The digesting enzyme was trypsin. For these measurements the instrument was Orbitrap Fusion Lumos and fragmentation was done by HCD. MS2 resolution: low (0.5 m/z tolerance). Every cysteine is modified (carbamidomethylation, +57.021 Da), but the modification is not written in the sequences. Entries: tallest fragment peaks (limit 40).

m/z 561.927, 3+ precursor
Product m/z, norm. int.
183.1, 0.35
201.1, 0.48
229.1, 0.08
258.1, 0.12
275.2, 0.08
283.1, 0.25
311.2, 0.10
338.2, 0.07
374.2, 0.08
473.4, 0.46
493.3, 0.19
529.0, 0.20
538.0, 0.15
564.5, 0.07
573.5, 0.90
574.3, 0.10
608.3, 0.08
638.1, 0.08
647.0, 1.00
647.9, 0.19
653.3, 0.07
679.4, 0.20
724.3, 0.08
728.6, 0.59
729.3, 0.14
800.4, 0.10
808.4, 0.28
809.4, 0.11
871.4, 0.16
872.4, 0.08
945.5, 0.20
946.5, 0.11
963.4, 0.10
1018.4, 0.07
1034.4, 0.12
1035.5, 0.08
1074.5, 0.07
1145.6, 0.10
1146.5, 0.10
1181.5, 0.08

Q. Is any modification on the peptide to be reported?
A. None.

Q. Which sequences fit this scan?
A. EVYFAEHEADAFQK
Confidence: near certain

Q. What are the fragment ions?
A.
275.2 → y2+ +QK
493.3 → y4+ +AF
608.3 → y5+ +D
679.4 → y6+ +A
808.4 → y7+ +E
945.5 → y8+ +H
473.4 → y8++
1074.5 → y9+ +E
538.0 → y9++
1145.6 → y10+ +A
573.5 → y10++
647.0 → y11++ +F
728.6 → y12++ +Y
229.1 → b2+ +EV
258.1 → y2-NH3+
529.0 → y9-H2O++
564.5 → y10-H2O++
638.1 → y11-H2O++
374.2 → b3-H2O+
201.1 → a2+
809.4 → y7+ isotope
946.5 → y8+ isotope

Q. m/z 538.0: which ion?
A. Identity of m/z 538.0: y9++ - the last 9 residues (EHEADAFQK), charge 2+.